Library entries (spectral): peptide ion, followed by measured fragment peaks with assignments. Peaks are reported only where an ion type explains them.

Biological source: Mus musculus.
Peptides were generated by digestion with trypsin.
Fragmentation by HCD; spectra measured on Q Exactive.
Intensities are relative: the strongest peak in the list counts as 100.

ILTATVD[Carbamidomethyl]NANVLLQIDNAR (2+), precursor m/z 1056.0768
145.097; 8 int(TA-CO)
173.092; 15 int(TA)
175.120; 28 y1
183.113; 8 int(TV-H2O)
197.128; 11 int(LT-H2O)
199.180; 38 a2
201.123; 13 int(TV)
213.162; 8 int(VL)
215.139; 16 int(LT)
227.175; 54 b2
242.150; 9 int(LQ)
246.156; 22 y2
256.128; 36 int(TAT-H2O)
274.139; 12 int(TAT)
287.098; 9 int(D[Carbamidomethyl]N)
310.213; 37 b3-H2O
328.223; 26 b3
360.199; 82 y3
381.251; 15 b4-H2O
387.224; 8 int(LTAT)
475.227; 41 y4
482.298; 27 b5-H2O
588.311; 45 y5
698.358; 7 y6-H2O
699.348; 11 y6-NH3
716.368; 56 y6
829.455; 65 y7
942.535; 86 y8
956.496; 7 b9
1041.604; 23 y9
1155.650; 54 y10
1226.688; 31 y11
1323.692; 10 y12-NH3
1340.729; 43 y12
1495.760; 14 y13-NH3
1512.778; 98 y13
1513.782; 100 y13 iso1
1611.843; 38 y14
1712.899; 27 y15
1713.897; 35 y15 iso1
1783.924; 8 y16
1867.961; 7 y17-NH3
Probability correct: 0.90